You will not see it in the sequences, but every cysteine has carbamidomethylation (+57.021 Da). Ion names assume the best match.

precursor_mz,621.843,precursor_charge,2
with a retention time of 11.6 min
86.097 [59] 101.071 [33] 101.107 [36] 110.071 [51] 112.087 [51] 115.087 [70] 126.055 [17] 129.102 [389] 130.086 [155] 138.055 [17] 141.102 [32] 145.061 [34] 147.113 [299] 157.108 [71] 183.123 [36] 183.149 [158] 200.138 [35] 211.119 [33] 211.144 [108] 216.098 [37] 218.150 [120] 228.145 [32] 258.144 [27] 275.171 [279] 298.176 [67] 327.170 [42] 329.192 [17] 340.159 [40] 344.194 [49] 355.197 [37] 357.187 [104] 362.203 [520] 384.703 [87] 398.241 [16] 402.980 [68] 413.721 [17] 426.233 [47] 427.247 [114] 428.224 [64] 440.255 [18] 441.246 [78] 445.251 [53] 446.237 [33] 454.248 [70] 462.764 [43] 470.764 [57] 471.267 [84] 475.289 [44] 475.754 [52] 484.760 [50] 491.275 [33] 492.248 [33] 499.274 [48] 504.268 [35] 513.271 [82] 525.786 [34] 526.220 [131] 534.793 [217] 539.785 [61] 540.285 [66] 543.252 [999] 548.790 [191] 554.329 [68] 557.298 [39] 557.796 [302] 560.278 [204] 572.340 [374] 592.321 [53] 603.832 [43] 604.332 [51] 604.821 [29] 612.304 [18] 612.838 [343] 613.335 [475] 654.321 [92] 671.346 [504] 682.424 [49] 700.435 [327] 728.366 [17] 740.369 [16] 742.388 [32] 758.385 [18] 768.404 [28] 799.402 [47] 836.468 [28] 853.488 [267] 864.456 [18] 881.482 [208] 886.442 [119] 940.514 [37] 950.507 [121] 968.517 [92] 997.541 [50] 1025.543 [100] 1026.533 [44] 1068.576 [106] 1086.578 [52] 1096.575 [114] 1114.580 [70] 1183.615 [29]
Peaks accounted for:
- imm L/I, 86.097
- imm K, 101.107
- imm R-NH3, 112.087
- y1-H2O, 129.102
- y1-NH3, 130.086
- int SG, 145.061
- y1, 147.113
- int PL-CO, 183.149
- y2-H2O, 200.138
- b2-NH3, 211.119
- int PL, 211.144
- int SGA, 216.098
- y2, 218.150
- b2, 228.145
- y3-NH3, 258.144
- y3, 275.171
- int PLS, 298.176
- b6-H2O++, 327.170
- a3, 329.192
- b3-NH3, 340.159
- y4-H2O, 344.194
- int PLSG, 355.197
- b3, 357.187
- y4, 362.203
- b7++, 384.703
- int PLSGA, 426.233
- b4, 428.224
- b8++, 441.246
- y5, 475.289
- b9-H2O++, 475.754
- b9++, 484.760
- b10-H2O++, 504.268
- b10++, 513.271
- b5-NH3, 526.220
- y11-H2O++, 534.793
- b11-H2O++, 539.785
- b11-H2O++ isotope, 540.285
- b5, 543.252
- b11++, 548.790
- y6-H2O, 554.329
- y6, 572.340
- parent-H2O++, 612.838
- parent-NH3++, 613.335
- b6-NH3, 654.321
- b6, 671.346
- y7-H2O, 682.424
- y7, 700.435
- b7, 768.404
- a8, 853.488
- b8-NH3, 864.456
- b8, 881.482
- a9, 940.514
- b9-H2O, 950.507
- b9, 968.517
- a10, 997.541
- b10, 1025.543
- y11-H2O, 1068.576
- y11, 1086.578
- b11, 1096.575
Ranking: {"RAEADKPLSGAK": 0.99}
Modifications: none; Molecular formula: C52H91N17O18; Protein match: Adenosylhomocysteinase (MEDL_33591, A0A8S3SIQ8); Residues: 59-70; Protein's organism: Mytilus edulis; Precursor neutral mass: 1241.671 Da

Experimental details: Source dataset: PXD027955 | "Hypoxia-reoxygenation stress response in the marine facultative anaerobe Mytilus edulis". Origin (species): Mytilus edulis. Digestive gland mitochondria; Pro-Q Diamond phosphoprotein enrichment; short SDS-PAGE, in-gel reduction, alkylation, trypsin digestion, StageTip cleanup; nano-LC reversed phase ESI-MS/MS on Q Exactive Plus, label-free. Sample details: material: digestive gland mitochondria; extract: phosphoprotein enrichment; treatment: hypoxia-reoxygenation (10 min anoxia, 15 min reoxygenation). The proteins underwent trypsin digestion.